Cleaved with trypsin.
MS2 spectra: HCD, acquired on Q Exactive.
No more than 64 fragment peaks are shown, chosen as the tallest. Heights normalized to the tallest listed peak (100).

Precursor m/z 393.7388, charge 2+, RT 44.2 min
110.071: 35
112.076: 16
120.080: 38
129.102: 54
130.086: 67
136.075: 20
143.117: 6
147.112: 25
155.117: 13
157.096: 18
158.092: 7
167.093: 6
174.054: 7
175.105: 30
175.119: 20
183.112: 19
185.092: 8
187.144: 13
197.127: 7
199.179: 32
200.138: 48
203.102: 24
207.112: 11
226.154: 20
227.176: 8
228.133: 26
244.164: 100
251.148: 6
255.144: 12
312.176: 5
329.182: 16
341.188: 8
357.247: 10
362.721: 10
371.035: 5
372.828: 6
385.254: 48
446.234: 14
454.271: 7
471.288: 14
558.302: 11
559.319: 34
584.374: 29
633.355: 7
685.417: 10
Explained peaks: 147.11 is y1; 244.16 is y2; 357.25 is y3; 471.29 is y4; 584.37 is y5; 685.42 is y6; 203.10 is b2; 129.10 is y1-H2O; 130.09 is y1-NH3; 226.15 is y2-H2O; 185.09 is b2-H2O; 175.11 is a2; 329.18 is int. TIN
Leading candidate: TTINLPK 99%
Modifications: none | Chemical formula: C35H63N9O11 | Monoisotopic mass: 785.4647 Da | Share of listed intensity explained: 44% | Bonds covered: 6 of 6 | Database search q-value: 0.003 | Residues the ladder does not order: none